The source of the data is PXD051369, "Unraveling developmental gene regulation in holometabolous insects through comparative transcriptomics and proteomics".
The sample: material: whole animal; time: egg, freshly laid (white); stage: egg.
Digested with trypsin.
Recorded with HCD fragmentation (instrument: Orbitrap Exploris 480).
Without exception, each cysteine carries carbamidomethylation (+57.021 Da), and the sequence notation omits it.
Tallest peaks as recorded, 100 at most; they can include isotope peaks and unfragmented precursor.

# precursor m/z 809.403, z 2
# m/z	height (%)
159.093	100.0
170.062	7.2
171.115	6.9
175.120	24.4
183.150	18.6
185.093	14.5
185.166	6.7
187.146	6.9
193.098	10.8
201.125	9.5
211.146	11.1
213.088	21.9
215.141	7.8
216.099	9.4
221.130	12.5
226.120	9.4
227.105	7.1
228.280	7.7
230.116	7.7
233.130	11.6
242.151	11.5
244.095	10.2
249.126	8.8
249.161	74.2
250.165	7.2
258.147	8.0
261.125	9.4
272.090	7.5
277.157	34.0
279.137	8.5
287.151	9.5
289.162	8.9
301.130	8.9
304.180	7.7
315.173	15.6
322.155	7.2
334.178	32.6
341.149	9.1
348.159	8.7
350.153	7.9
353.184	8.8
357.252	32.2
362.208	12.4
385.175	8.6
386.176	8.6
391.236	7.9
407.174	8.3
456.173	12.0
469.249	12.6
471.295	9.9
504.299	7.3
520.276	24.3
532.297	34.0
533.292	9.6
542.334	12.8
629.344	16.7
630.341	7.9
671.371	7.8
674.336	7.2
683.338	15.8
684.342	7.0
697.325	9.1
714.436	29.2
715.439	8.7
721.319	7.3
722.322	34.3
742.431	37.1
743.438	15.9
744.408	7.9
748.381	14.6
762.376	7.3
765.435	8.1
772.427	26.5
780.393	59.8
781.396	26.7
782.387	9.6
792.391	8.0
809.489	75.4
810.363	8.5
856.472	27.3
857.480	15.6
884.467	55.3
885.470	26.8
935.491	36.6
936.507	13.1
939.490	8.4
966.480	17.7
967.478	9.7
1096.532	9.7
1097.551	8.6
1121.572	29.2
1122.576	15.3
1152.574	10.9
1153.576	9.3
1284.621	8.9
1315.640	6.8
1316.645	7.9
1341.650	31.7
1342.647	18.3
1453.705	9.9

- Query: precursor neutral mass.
  1616.791 Da, obtained as 2 × (m/z − 1.00728).

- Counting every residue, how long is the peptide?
  13 residues.

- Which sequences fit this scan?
  YLGYWYTEANPLK (prob. 99%)

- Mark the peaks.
  159.093 [Imm-W] | 249.161 [a2] | 935.491 [y8] | 277.157 [b2] | 334.178 [b3] | 357.252 [y3] | 1341.650 [y11] | 1121.572 [y9] | 772.427 [y7] | 1342.647 [y11 13C] | 1122.576 [y9 13C] | 542.334 [y5] | 1453.705 [b12-H2O] | 471.295 [y4] | 1284.621 [y10] | 407.174 [int GYW] | 671.371 [y6] | 250.165 [a2 13C]

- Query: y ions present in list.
  y3, y4, y5, y6, y7, y8, y9, y10 and y11.